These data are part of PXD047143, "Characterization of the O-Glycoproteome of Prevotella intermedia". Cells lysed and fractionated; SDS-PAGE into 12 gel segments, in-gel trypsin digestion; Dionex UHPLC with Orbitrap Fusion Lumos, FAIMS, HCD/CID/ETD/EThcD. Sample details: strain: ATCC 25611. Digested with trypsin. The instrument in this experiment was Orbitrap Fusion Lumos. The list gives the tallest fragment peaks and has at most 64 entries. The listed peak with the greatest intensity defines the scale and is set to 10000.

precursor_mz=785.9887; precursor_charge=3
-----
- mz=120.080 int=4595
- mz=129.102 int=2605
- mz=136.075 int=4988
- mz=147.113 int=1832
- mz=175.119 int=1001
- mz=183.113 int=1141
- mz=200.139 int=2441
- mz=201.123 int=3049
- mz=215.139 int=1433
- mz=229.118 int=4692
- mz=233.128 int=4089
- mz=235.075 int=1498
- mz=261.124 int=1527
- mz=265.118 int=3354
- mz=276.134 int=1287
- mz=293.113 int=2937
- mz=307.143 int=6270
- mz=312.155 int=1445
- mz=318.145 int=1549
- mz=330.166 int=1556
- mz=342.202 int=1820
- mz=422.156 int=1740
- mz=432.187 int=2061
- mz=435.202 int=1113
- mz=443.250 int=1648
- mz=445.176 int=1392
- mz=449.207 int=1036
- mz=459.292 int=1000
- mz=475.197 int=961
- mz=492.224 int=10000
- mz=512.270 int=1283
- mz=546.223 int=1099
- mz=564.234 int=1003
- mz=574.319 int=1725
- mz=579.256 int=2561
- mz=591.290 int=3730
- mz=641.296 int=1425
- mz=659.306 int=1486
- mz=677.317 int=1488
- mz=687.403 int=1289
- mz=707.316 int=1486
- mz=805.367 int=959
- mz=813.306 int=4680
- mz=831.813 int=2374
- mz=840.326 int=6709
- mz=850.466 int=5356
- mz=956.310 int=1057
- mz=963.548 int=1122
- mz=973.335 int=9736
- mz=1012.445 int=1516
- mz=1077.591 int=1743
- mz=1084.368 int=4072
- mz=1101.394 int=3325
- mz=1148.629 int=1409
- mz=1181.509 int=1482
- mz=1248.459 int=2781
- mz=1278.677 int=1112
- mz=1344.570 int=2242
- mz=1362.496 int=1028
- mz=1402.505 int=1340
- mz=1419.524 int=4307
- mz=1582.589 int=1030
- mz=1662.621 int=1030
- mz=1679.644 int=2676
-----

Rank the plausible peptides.
  LDLTSM[+15.9949]PYGNFQC[+57.0215]C[+119.0041]VGQC[+57.0215]K (0.90)

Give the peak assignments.
  120.08 imm. F
  129.10 y1-H2O
  136.08 imm. Y
  147.11 y1
  201.12 a2
  215.14 int. LT
  229.12 b2
  233.13 int. PY-CO
  235.08 int. SM[+15.9949]
  261.12 int. PY
  276.13 int. FQ
  307.14 y2
  312.16 int. DLT-H2O
  318.15 int. PYG
  330.17 int. DLT
  342.20 b3
  432.19 int. PYGN
  435.20 y3
  443.25 b4
  449.21 int. LTSM[+15.9949]
  475.20 y4-NH3
  492.22 y4
  512.27 b5-H2O
  579.26 int. PYGNF
  591.29 y5
  659.31 b6-H2O
  677.32 b6
  707.32 int. PYGNFQ
  813.31 y6
  831.81 y13-NH3^2
  840.33 y13^2
  956.31 y7-NH3
  973.34 y7
  1084.37 y8-NH3
  1101.39 y8
  1248.46 y9
  1362.50 y10
  1402.51 y11-NH3
  1419.52 y11
  1582.59 y12
  1662.62 y13-NH3
  1679.64 y13